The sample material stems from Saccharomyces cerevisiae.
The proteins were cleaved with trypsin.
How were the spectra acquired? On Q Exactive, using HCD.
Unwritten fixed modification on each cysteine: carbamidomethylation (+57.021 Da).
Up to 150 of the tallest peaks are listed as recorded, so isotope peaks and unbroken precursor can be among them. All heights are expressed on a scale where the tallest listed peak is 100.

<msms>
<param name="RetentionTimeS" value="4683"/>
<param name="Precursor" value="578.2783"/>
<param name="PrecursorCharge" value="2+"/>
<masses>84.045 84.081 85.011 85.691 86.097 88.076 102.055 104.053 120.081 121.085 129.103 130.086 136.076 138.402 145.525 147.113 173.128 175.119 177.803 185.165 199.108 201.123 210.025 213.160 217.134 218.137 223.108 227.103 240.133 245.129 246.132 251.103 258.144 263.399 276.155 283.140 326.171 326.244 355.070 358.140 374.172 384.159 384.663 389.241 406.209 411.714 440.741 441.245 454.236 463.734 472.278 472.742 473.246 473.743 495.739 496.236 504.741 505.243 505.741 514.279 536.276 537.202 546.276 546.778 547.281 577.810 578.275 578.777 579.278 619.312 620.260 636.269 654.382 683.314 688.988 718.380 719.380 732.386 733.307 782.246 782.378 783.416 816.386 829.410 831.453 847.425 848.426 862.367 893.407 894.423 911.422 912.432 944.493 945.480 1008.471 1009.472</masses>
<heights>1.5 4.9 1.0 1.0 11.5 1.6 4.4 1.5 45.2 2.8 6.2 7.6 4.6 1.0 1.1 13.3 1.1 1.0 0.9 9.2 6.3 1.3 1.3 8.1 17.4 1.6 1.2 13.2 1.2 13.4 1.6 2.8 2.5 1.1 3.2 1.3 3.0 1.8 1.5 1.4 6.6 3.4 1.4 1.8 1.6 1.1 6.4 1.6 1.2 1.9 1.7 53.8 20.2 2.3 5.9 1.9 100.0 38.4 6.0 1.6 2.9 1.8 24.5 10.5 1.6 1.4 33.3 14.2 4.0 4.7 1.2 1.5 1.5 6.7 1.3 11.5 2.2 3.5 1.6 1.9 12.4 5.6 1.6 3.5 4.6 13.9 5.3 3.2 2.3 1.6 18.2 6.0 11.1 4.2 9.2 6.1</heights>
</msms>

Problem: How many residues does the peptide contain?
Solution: Length: 9 residues.

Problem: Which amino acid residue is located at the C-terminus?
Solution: K, that is, lysine.

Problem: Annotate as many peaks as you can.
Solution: 147.11 y1; 276.16 y2; 389.24 y3; 536.28 y4; 683.31 y5; 782.38 y6; 911.42 y7; 1008.47 y8; 504.74 y8^2+; 245.13 b2; 374.17 b3; 129.10 y1-H2O; 130.09 y1-NH3; 258.14 y2-H2O; 472.28 y4-CH4SO; 619.31 y5-CH4SO; 718.38 y6-CH4SO; 847.43 y7-CH4SO; 893.41 y7-H2O; 472.74 y8-CH4SO^2+; 495.74 y8-H2O^2+; 217.13 a2; 546.28 precursor-CH4SO^2+; 578.28 precursor^2+; 199.11 int PE-CO; 227.10 int PE; 326.17 int PEV; 537.20 int M[Oxidation]M[Oxidation]LE; 84.05 E-H2O immonium; 84.08 K-NH3 immonium; 86.10 L/I immonium; 102.06 E immonium; 104.05 M immonium; 120.08 F immonium; 121.09 F immonium M+1; 218.14 a2 M+1; 246.13 b2 M+1; 473.25 y8-CH4SO^2+ M+1; 473.74 y8-CH4SO^2+ M+2; 496.24 y8-H2O^2+ M+1; 505.24 y8^2+ M+1; 505.74 y8^2+ M+2; 546.78 precursor-CH4SO^2+ M+1; 547.28 precursor-CH4SO^2+ M+2; 578.78 precursor^2+ M+1; 579.28 precursor^2+ M+2; 719.38 y6-CH4SO M+1; 848.43 y7-CH4SO M+1; 912.43 y7 M+1; 1009.47 y8 M+1

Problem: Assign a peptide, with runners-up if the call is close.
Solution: FPEVM[Oxidation]M[Oxidation]LEK
Probability: 99%

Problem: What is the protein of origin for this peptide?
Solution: Low-affinity Fe(2+) transport protein (FET4, P40988), residues 544 to 552.

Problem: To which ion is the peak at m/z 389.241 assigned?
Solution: m/z 389.241 is due to y3, that is, the last 3 residues (LEK), charge 1+.

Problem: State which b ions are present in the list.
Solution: b2 and b3.